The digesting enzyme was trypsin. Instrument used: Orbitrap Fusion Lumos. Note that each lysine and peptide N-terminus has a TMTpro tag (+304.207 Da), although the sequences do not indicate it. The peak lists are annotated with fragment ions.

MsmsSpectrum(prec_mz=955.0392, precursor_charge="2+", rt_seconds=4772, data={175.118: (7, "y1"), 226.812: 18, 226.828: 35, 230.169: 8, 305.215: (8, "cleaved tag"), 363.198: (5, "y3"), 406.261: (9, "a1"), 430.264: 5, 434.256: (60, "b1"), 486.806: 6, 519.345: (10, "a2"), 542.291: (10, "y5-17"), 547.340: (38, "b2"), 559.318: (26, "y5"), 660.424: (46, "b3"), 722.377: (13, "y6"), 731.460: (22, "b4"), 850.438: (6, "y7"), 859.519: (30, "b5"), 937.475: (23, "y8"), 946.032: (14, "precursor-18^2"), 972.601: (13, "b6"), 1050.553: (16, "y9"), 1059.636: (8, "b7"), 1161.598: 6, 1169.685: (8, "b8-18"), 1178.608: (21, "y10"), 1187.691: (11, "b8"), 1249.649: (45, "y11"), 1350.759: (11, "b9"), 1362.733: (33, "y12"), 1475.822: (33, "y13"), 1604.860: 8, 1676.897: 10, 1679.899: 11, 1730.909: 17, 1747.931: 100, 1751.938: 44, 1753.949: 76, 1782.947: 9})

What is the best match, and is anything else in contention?
1. EILAQLSQYPVSTR 0.99

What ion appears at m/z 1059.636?
Identity of m/z 1059.636: b7 - the first 7 residues (EILAQLS), charge 1+.

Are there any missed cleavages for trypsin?
No.

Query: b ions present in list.
b1, b2, b3, b4, b5, b6, b7, b8 and b9.

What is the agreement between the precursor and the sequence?
-0.1 ppm, based on a calculated m/z of 955.0393.